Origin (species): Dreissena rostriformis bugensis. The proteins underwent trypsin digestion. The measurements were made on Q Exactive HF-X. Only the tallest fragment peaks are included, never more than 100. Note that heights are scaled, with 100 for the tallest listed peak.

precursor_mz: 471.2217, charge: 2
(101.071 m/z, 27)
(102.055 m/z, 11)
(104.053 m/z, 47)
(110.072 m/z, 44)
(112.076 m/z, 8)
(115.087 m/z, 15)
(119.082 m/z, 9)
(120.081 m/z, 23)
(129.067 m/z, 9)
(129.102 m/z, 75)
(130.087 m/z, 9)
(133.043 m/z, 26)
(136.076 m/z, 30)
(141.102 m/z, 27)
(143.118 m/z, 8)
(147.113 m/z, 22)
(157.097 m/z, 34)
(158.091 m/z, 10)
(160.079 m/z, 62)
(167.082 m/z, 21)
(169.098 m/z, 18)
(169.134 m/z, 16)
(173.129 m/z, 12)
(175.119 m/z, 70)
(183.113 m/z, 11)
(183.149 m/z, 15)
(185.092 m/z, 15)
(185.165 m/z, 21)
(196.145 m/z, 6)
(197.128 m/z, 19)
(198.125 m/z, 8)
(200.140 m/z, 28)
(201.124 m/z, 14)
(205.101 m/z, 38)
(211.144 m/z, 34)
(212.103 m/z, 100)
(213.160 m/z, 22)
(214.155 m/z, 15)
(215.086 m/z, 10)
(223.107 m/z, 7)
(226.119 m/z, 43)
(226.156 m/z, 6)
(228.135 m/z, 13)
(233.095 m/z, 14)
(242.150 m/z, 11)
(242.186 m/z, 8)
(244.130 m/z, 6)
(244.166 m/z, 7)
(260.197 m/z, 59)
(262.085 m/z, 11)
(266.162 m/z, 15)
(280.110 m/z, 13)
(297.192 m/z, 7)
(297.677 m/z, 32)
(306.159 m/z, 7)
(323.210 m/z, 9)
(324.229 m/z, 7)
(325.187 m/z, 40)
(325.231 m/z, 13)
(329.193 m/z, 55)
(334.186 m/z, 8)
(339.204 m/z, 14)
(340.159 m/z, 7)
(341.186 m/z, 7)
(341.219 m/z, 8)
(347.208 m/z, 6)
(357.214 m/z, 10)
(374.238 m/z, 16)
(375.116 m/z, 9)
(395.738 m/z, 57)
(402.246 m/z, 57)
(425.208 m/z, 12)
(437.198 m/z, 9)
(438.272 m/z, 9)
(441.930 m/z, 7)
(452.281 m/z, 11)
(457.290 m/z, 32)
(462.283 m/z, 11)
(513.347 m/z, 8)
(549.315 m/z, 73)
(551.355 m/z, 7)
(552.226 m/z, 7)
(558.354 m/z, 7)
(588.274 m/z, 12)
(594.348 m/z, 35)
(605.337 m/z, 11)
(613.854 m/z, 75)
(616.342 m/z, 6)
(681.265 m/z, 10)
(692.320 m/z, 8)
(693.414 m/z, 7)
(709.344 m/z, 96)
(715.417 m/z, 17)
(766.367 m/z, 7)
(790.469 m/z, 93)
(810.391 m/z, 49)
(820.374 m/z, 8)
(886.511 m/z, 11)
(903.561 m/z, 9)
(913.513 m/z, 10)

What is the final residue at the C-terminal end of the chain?
R, that is, arginine.

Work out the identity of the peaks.
Imm-M at 104.05; Imm-F at 120.08; Imm-C(cam) at 133.04; y1-NH3 at 158.09; y1 at 175.12; a2 at 205.10; b2-H2O at 215.09; internal GAV at 228.14; b2 at 233.10; b3-H2O at 375.12; y4 at 402.25; y5 at 549.32; y6-NH3 at 692.32; y6 at 709.34; y7 at 810.39

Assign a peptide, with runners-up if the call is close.
#1 MTC[+57.0215]FGAVR, very strong

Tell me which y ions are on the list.
y1, y4, y5, y6 and y7.

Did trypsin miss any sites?
No.

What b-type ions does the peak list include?
b2.